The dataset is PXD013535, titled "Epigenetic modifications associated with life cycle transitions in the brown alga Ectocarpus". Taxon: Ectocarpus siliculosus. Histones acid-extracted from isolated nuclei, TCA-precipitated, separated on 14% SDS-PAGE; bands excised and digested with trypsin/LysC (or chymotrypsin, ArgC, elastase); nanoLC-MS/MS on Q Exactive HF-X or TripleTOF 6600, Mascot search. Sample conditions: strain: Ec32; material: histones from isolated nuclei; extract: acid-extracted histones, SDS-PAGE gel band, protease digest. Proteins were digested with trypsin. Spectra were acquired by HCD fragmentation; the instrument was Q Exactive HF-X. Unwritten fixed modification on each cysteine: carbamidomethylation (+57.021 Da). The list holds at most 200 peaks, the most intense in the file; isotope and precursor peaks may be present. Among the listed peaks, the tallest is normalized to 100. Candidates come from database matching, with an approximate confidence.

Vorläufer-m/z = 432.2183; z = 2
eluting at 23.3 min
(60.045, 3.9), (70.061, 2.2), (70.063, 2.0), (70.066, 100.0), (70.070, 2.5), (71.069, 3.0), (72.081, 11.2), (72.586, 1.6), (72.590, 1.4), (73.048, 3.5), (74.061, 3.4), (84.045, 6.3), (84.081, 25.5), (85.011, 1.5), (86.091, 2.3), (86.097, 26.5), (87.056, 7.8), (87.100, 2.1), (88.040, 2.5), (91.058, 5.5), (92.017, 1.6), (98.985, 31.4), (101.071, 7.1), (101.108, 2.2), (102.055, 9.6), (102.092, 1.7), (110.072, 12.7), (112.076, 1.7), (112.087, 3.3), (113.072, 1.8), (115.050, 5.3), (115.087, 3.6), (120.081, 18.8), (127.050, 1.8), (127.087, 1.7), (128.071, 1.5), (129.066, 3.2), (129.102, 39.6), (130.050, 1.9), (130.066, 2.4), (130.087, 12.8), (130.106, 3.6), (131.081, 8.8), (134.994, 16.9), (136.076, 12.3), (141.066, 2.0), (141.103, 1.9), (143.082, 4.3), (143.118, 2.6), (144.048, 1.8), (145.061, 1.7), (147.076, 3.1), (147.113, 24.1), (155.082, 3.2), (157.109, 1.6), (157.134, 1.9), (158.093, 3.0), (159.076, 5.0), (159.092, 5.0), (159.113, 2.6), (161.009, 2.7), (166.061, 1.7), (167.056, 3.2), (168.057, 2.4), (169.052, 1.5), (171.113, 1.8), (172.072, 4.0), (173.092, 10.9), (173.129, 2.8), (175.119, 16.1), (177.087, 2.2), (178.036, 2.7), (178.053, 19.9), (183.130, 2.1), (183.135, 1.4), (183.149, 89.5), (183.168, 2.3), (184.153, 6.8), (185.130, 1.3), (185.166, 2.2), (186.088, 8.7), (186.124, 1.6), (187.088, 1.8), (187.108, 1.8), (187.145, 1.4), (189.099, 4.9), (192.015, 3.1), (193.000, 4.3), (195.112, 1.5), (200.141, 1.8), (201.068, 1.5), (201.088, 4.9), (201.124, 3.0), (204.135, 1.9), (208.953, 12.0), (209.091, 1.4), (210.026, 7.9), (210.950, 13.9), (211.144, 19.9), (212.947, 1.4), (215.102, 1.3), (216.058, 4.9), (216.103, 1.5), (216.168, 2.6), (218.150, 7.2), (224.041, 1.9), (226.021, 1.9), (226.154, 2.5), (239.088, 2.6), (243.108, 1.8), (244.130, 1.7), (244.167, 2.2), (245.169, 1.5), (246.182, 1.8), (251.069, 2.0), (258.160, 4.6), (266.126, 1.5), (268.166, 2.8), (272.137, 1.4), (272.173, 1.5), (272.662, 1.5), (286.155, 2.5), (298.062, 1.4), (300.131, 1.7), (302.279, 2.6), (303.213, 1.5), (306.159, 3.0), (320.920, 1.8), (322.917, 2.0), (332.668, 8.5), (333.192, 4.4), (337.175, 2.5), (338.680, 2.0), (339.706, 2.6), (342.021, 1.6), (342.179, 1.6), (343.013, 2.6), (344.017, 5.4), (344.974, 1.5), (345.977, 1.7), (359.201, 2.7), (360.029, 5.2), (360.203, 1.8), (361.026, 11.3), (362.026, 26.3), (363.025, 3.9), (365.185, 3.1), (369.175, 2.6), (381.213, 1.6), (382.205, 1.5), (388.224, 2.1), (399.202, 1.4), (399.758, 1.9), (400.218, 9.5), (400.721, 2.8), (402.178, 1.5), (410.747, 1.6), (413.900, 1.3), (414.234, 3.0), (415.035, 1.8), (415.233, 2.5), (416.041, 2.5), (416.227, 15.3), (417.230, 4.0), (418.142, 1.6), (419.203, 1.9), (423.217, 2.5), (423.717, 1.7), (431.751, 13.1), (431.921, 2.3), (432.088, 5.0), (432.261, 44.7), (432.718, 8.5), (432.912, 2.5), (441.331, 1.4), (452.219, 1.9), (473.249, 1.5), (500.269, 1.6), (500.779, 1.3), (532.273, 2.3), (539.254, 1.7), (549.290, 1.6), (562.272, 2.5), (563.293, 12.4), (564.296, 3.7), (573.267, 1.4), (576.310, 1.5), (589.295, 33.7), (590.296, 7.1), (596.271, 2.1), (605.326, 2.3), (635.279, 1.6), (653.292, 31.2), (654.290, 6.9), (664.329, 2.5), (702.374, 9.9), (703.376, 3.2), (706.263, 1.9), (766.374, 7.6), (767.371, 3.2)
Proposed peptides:
1. PLGGSSM[+15.9949]AK: likely, 75%
Annotation: P immonium at 70.066, a2 at 183.149, y1-H2O at 129.102, y7-CH4SO at 589.295, y7 at 653.292, L/I immonium at 86.097, K-NH3 immonium at 84.081, y1 at 147.113, b2 at 211.144, y1-NH3 at 130.087, y8-CH4SO at 702.374, p-CH4SO++ at 400.218, y8 at 766.374, y2 at 218.150, y7-CH4SO iso1 at 590.296, y7 iso1 at 654.290, a2 iso1 at 184.153, S immonium at 60.045, y8 iso1 at 767.371, y8-CH4SO iso1 at 703.376, y3 at 365.185, P immonium iso1 at 71.069, y2-NH3 at 201.124, b3 at 268.166, p-CH4SO++ iso1 at 400.721, p-H2O++ at 423.217, y6-CH4SO at 532.273, K immonium at 101.108, y6 at 596.271, L/I immonium iso1 at 87.100, y4 at 452.219, y2-H2O at 200.141, p-H2O++ iso1 at 423.717, y5 at 539.254, y7-H2O at 635.279